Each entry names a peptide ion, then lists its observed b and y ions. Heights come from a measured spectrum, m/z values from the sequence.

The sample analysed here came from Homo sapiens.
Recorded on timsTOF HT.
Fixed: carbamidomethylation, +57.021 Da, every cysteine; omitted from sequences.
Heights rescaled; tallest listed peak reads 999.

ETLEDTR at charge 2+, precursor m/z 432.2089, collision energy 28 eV
276.167	999	y2
391.194	797	y3
520.236	547	y4
633.320	547	y5
734.368	547	y6

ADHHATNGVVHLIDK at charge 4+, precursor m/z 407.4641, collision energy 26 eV
262.140	360	y2
324.130	519	b3
374.162	799	b7^2
375.224	711	y3
402.673	999	b8^2
461.189	559	b4
488.308	623	y4
625.367	431	y5
724.435	328	y6
804.338	256	b8
1002.475	431	b10

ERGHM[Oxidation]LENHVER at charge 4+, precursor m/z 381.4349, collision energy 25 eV
403.230	999	y3
480.231	864	b4
492.222	522	b8^2
540.289	513	y4
654.332	972	y5
740.351	315	b6
783.374	504	y6

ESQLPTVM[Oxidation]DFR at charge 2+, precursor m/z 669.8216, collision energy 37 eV
322.187	513	y2
345.140	999	b3
458.225	417	b4
584.250	269	y4
683.318	599	y5
755.393	287	b7
784.366	530	y6
881.419	799	y7
994.503	400	y8

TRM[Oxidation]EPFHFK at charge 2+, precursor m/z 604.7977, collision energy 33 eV
258.156	999	b2
294.181	822	y2
431.240	552	y3
534.234	520	b4
631.287	677	b5
675.361	614	y5
778.355	479	b6
915.414	312	b7

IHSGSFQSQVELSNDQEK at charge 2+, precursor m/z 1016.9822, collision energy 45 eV
251.150	785	b2
404.214	999	y3
633.284	404	y5
720.316	547	y6
757.363	500	b7
1071.522	500	b10
1189.570	666	y10
1400.680	797	b13

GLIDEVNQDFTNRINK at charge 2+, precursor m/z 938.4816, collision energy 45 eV
261.156	215	y2
284.197	232	b3
374.240	228	y3
399.224	784	b4
528.266	664	b5
530.341	392	y4
627.335	795	b6
644.384	705	y5
741.378	351	b7
745.432	281	y6
869.436	288	b8
892.500	801	y7
984.463	420	b9
1007.527	377	y8
1131.532	68	b10
1135.585	330	y9
1232.579	64	b11
1249.628	999	y10
1346.622	70	b12
1348.697	262	y11
1477.739	102	y12
1502.723	81	b13
1592.766	83	y13
1615.807	213	b14

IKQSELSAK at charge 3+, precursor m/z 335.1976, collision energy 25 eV
218.150	372	y2
305.182	999	y3
370.245	372	b3
418.266	198	y4
547.309	302	y5
586.320	217	b5
634.341	179	y6
762.399	198	y7
786.436	203	b7

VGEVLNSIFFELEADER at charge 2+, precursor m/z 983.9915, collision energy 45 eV
286.140	587	b3
304.162	675	y2
385.208	587	b4
490.226	228	y4
498.292	745	b5
619.268	675	y5
732.352	500	y6
1008.463	298	y8
1155.532	999	y9
1355.648	386	y11
1582.775	394	y13